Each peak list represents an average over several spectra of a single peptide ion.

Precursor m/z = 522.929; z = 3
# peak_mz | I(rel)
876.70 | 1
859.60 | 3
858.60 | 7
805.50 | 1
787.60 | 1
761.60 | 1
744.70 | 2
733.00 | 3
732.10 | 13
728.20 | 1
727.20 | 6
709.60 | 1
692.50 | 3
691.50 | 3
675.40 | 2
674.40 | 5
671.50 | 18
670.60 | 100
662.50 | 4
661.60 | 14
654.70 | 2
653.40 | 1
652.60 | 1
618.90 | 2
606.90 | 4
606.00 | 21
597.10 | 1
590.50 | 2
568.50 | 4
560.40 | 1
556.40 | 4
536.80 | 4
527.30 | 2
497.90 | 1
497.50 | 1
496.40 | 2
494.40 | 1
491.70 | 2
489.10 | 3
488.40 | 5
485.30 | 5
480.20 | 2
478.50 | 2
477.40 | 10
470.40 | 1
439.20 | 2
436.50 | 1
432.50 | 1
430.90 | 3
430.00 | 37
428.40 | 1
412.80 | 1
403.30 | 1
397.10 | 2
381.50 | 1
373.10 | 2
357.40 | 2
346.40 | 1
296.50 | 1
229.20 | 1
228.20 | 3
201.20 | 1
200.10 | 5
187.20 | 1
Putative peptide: NLEVRMDNYVWK, 0.99
Theoretical neutral mass: 1565.7660 Da
Bonds covered: 6 of 11
Ion assignments:
a2: 200.10
b2: 228.20
b7 2+: 430.00
y8 2+: 556.40
b9 2+: 568.50
y9 2+: 606.00
y10-H2O 2+: 661.60
y10 2+: 670.60
y11 2+: 727.20
b7: 858.60
b7 M+1: 859.60

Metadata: This one is from Schizosaccharomyces pombe. Fragmentation used: CID. The fragment scans are low resolution (about ±0.5 m/z).